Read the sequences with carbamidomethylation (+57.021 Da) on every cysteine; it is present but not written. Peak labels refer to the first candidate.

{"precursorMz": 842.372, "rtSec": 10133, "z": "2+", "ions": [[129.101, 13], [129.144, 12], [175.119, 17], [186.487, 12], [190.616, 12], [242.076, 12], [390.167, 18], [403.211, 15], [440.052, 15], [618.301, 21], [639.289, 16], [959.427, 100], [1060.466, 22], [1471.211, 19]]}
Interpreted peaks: y1 +R = 175.119; y3 +PM = 403.211; y6 +GSA = 618.301; y9 +PED = 959.427; y10 +T = 1060.466; b3 +LEM(ox) = 390.167
Candidates, best first:
* LEM(ox)SFTPEDGSAPMR | highly likely, 90%
Mods: oxidation on M3 | Elemental formula: C70H110N18O26S2 | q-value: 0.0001 | Precursor neutral mass: 1682.729 Da | Order taken from the database: L1-M3, S4-F5, P7-D9, G10-A12, P13-M14

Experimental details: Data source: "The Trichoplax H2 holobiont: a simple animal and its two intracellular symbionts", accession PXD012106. Sampled organism(s): Trichoplax sp. H2. Recorded for this sample: material: whole animals. Proteins were proteolysed with trypsin. Instrument = Q Exactive; fragmentation = HCD.